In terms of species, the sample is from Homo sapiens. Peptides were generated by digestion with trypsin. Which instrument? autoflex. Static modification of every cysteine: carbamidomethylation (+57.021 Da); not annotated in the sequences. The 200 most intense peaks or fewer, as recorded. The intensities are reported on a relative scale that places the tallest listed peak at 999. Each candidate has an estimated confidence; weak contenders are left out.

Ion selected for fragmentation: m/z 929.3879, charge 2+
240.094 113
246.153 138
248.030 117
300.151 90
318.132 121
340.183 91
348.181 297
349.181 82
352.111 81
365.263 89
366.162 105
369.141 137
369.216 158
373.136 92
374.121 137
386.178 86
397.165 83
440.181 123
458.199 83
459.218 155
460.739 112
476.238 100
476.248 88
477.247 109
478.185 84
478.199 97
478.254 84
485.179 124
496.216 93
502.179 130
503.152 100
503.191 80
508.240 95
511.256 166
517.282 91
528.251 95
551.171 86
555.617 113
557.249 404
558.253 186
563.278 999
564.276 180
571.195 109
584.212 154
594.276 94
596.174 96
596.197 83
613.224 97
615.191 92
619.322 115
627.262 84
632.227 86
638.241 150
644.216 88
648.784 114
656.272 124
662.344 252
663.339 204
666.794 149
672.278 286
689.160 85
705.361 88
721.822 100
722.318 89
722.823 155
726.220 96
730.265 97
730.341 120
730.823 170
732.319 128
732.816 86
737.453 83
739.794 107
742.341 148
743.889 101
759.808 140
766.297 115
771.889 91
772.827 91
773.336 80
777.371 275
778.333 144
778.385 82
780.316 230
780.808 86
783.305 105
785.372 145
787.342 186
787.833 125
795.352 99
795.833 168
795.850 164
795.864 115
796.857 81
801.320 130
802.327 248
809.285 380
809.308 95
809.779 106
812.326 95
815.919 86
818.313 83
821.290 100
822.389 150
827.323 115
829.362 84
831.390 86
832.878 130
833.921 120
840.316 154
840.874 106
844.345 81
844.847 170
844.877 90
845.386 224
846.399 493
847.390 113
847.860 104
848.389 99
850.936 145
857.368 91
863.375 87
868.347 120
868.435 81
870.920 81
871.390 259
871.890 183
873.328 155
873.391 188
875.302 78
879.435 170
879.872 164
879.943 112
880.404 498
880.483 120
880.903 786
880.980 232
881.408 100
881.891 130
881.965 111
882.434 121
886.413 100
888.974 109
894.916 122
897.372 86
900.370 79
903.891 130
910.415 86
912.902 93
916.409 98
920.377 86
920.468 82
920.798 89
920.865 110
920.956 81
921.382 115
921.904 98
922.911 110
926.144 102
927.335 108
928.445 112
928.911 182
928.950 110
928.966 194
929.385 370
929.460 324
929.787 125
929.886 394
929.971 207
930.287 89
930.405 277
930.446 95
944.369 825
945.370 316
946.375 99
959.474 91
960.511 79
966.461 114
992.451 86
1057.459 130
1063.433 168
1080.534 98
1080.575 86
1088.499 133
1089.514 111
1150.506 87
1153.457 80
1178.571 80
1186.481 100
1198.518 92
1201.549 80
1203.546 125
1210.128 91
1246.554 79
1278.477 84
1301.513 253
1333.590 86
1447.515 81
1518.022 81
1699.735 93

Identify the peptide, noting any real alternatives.
AVEQEDELS[Phospho]DVSQGGSK
Probability: 99%

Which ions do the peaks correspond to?
  348.181 y4
  476.238 y5
  563.278 y6
  662.344 y7
  777.371 y8
  944.369 y9
  1057.459 y10
  1186.481 y11
  1301.513 y12
  844.345 y15++
  300.151 b3
  557.249 b5
  672.278 b6
  801.320 b7
  459.218 y5-NH3
  846.399 y9-H3PO4
  927.335 y9-NH3
  959.474 y10-H3PO4
  1088.499 y11-H3PO4
  1203.546 y12-H3PO4
  666.794 y13-H3PO4++
  730.823 y14-H3PO4++
  795.352 y15-H3PO4++
  844.877 y16-H3PO4++
  783.305 b7-H2O
  897.372 b8-NH3
  1278.477 b11-NH3
  880.404 prec-H3PO4++
  920.377 prec-H2O++
  920.865 prec-NH3++
  929.385 prec++
  558.253 b5 isotope
  564.276 y6 isotope
  795.850 y15-H3PO4++ isotope
  880.903 prec-H3PO4++ isotope
  881.408 prec-H3PO4++ 2nd isotope
  929.886 prec++ isotope
  945.370 y9 isotope
  946.375 y9 2nd isotope

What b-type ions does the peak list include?
b3, b5, b6 and b7.

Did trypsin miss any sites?
It has none.